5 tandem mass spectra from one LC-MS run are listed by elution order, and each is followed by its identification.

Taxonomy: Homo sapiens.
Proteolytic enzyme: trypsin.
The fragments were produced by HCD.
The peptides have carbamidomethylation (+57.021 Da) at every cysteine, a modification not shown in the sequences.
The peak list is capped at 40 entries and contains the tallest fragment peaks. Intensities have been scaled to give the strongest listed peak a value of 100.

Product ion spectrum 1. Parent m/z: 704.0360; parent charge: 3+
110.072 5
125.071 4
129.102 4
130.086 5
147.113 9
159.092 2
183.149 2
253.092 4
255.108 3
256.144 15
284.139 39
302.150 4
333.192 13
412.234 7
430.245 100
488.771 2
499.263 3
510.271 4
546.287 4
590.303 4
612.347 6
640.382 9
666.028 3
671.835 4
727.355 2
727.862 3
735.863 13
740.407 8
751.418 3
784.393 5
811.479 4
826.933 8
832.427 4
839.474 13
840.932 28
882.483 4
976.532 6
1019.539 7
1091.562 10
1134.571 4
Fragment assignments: 110.072 = imm. H | 129.102 = y1-H2O | 130.086 = y1-NH3 | 147.113 = y1 | 159.092 = imm. W | 253.092 = internal-HD | 255.108 = b2-NH3 | 256.144 = internal-PW-CO | 284.139 = internal-PW | 333.192 = y2 | 412.234 = y3-H2O | 430.245 = y3 | 488.771 = b8^2 | 499.263 = b4 | 510.271 = y8^2 | 546.287 = b9^2 | 612.347 = b5 | 640.382 = y5 | 671.835 = b11^2 | 727.355 = b12-NH3^2 | 727.862 = b12-NH3^2 iso1 | 735.863 = b12^2 | 740.407 = b6 | 751.418 = y6-NH3 | 784.393 = b13^2 | 811.479 = a7 | 832.427 = b14-NH3^2 | 839.474 = b7 | 840.932 = b14^2 | 882.483 = y7 | 976.532 = b8 | 1019.539 = y8 | 1091.562 = b9 | 1134.571 = y9
Putative peptide: DRNLLQVHDHNQPIPWK (99%)

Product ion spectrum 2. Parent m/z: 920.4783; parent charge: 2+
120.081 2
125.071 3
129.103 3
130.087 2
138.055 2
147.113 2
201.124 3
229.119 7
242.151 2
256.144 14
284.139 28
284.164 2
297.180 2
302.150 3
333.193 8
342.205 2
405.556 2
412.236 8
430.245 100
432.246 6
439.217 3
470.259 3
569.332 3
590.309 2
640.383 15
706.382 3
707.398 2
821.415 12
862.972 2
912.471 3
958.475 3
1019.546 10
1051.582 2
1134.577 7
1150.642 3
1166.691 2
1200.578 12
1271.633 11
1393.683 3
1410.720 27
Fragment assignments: 129.103 = y1-H2O | 130.087 = y1-NH3 | 147.113 = y1 | 201.124 = a2 | 229.119 = b2 | 242.151 = internal-LQ | 256.144 = internal-PW-CO | 284.139 = internal-PW | 333.193 = y2 | 342.205 = b3 | 412.236 = y3-H2O | 430.245 = y3 | 470.259 = b4 | 569.332 = b5 | 640.383 = y5 | 706.382 = b6 | 821.415 = b7 | 862.972 = y14^2 | 958.475 = b8 | 1019.546 = y8 | 1134.577 = y9 | 1200.578 = b10 | 1271.633 = y10 | 1393.683 = b12-NH3 | 1410.720 = b12
Putative peptide: N[Deamidated]LLQVHDHNQPIPWK (99%)

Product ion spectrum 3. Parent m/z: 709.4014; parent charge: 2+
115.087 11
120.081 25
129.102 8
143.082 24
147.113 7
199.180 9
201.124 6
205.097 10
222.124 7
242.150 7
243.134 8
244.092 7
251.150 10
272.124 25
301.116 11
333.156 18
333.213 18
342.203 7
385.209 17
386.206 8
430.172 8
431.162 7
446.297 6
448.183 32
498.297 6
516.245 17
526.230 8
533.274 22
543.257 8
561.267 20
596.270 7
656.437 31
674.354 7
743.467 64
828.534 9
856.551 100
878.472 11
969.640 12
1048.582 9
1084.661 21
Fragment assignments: 120.081 = imm. F | 129.102 = y1-H2O | 147.113 = y1 | 201.124 = internal-IS | 205.097 = b2 | 244.092 = internal-QD | 301.116 = internal-GQD | 333.156 = b3 | 333.213 = y3 | 342.203 = internal-DII | 430.172 = b4-H2O | 446.297 = y4 | 448.183 = b4 | 533.274 = a5 | 543.257 = b5-H2O | 561.267 = b5 | 656.437 = y6 | 674.354 = b6 | 743.467 = y7 | 856.551 = y8 | 969.640 = y9 | 1084.661 = y10
Putative peptide: FGQDIISPLLSVK selected as M+1 (90%)

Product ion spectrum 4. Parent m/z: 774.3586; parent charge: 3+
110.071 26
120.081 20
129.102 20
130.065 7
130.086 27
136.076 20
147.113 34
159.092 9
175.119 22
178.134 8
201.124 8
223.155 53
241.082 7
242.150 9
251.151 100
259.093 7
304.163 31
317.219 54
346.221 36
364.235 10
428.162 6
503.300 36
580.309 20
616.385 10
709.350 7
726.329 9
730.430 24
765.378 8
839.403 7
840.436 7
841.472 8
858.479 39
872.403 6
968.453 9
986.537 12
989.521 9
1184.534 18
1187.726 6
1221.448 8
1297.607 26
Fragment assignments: 129.102 = y1-H2O | 130.086 = y1-NH3 | 147.113 = y1 | 159.092 = imm. W | 317.219 = y3 | 428.162 = b5-NH3 | 503.300 = y4 | 616.385 = y5 | 730.430 = y6 | 841.472 = y7-NH3 | 858.479 = y7 | 986.537 = y8 | 1221.448 = b11
Putative peptide: AAGMNMEEEEELQQNLWGLK selected as M+1 (90%)

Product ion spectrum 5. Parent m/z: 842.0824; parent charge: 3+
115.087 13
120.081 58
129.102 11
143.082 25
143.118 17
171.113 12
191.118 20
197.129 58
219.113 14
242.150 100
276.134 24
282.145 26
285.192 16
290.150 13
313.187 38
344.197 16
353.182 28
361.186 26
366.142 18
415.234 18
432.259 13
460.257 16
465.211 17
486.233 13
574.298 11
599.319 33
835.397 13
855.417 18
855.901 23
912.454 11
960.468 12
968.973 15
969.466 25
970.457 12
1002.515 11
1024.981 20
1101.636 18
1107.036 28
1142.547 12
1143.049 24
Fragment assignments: 115.087 = a2 | 120.081 = imm. F | 129.102 = y1-H2O | 143.082 = b2 | 242.150 = b3 | 285.192 = a4 | 313.187 = b4 | 432.259 = a5 | 460.257 = b5 | 855.417 = y14^2 | 960.468 = y16-NH3^2 | 968.973 = y16^2 | 969.466 = y16^2 iso1
Putative peptide: AAVAFQNLFMAVEDHFELCLAK (90%)